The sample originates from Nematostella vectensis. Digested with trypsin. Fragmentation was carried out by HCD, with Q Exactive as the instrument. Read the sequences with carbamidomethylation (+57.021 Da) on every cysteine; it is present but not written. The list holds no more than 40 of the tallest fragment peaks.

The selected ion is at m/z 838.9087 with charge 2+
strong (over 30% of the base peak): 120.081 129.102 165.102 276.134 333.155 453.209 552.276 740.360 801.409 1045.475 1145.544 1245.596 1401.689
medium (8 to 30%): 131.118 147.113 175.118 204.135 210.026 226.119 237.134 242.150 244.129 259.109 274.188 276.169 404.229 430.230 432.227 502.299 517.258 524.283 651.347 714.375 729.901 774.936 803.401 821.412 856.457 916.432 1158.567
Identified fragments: 120.081 = imm(F) | 1245.596 = y11+ | 276.134 = b2+ | 333.155 = b3+ | 801.409 = y7+ | 1401.689 = y13+ | 1045.475 = y9+ | 916.432 = y8+ | 404.229 = a4+ | 714.375 = y6+ | 502.299 = y4+ | 274.188 = y2+ | 259.109 = b2-NH3+ | 1158.567 = y10+ | 175.118 = y1+ | 432.227 = b4+ | 226.119 = internal-GVS-H2O | 244.129 = internal-GVS
Match: FQGVSLEDSPDVEVR
Match probability: 99%
Calculated mass: 1675.8053 Da; Explained intensity: 55%; Backbone bonds with an ion: 11 of 14